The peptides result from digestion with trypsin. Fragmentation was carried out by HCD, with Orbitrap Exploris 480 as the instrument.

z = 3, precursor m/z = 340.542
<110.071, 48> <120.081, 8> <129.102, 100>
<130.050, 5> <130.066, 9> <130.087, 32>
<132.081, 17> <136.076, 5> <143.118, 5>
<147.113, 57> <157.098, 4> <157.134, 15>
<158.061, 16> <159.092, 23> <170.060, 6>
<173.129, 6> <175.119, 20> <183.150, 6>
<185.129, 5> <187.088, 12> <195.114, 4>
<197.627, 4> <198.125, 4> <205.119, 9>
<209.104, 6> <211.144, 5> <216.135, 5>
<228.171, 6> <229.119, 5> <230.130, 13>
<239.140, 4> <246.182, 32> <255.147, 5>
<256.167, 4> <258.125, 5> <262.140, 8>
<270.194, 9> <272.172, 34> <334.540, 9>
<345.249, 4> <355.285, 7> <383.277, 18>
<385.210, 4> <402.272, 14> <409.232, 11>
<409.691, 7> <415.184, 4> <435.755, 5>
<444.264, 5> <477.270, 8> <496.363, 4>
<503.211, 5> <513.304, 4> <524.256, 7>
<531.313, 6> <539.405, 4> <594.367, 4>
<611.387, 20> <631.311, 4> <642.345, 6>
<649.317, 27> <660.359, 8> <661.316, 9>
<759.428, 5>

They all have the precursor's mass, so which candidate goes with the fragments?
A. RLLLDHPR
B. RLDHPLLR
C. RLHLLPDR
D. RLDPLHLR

Best fit: A

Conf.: very high
Interpreted peaks: {"immonium H": 110.07, "y1": 175.12, "y3²⁺": 205.12, "y2-NH3": 255.15, "b2": 270.19, "y2": 272.17, "precursor-H2O³⁺": 334.54, "a3": 355.29, "b3": 383.28, "y3": 409.23, "b4": 496.36, "y4": 524.26, "b5-NH3": 594.37, "b5": 611.39}
Probable co-eluting peptide: MKVEEGVVK (3+, m/z 340.19): y1 147.11, y2 246.18, y3 345.25, y4 402.27, y5 531.31, y6 660.36, y7 759.43